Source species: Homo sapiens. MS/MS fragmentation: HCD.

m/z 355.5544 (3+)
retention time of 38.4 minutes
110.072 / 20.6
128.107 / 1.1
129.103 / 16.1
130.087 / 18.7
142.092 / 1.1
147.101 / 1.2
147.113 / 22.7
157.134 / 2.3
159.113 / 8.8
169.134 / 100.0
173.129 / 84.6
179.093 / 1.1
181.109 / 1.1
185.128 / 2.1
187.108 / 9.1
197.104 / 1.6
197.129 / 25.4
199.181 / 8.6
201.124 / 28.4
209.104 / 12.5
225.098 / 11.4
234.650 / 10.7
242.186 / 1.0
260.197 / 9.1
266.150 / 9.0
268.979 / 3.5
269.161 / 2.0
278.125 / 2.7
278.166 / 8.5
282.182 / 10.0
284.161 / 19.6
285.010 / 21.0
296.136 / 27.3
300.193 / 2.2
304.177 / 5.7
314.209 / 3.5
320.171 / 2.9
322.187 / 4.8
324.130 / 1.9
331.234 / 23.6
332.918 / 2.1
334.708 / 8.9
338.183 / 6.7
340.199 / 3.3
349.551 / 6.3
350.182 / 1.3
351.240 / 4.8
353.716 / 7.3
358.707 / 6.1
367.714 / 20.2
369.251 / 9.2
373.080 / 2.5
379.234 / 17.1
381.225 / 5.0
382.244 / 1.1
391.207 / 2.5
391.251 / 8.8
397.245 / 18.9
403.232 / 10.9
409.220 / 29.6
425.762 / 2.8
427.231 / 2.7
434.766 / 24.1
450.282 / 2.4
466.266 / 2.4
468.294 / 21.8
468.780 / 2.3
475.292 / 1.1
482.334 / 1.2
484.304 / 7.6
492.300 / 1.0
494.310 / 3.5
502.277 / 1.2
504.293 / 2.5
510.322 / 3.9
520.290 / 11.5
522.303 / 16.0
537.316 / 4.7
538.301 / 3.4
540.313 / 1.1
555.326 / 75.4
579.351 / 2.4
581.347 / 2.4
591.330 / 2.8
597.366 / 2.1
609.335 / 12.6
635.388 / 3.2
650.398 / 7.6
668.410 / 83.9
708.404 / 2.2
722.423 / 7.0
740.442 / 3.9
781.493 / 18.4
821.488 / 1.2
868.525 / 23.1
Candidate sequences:
1) PVSLISHALK: 99%
Modified residues: none; Molecular formula: C49H85N13O13; Theoretical neutral mass: 1063.6390 Da; Precursor error: +2.2 ppm; Explained intensity: 85%; Bond coverage: 9 of 9; Protein: Mitochondrial fission regulator 2 (MTFR2, Q6P444); Location: 309-318; Protein's organism: Homo sapiens; Observed mass: 1063.641 Da; Stretches of unproven order: none
What each peak is:
- imm H, 110.072
- y1-H2O, 129.103
- y1-NH3, 130.087
- y1, 147.113
- internal-AL-CO, 157.134
- internal-VS-CO, 159.113
- a2, 169.134
- internal-SL-CO, 173.129
- internal-HA-CO, 181.109
- internal-AL, 185.128
- internal-VS, 187.108
- internal-SH-CO, 197.104
- b2, 197.129
- internal-SL, 201.124
- internal-HA, 209.104
- internal-SH, 225.098
- y4^2+, 234.650
- y2-H2O, 242.186
- y2, 260.197
- b3-H2O, 266.150
- y5-H2O^2+, 269.161
- internal-SHA-H2O, 278.125
- y5^2+, 278.166
- internal-VSL-H2O, 282.182
- b3, 284.161
- internal-SHA, 296.136
- internal-VSL, 300.193
- y3-NH3, 314.209
- internal-ISH-H2O, 320.171
- internal-HAL, 322.187
- y3, 331.234
- y6^2+, 334.708
- internal-ISH, 338.183
- precursor-H2O^3+, 349.551
- b7-H2O^2+, 358.707
- b7^2+, 367.714
- a4, 369.251
- b4-H2O, 379.234
- y7-H2O^2+, 382.244
- y7^2+, 391.251
- b4, 397.245
- b8^2+, 403.232
- internal-ISHA, 409.220
- y8-H2O^2+, 425.762
- y8^2+, 434.766
- y4-H2O, 450.282
- y4, 468.294
- y9-H2O^2+, 475.292
- y9^2+, 484.304
- y5-H2O, 537.316
- y5-NH3, 538.301
- y5, 555.326
- b6-H2O, 579.351
- b6, 597.366
- y6-H2O, 650.398
- y6, 668.410
- y7, 781.493
- y8, 868.525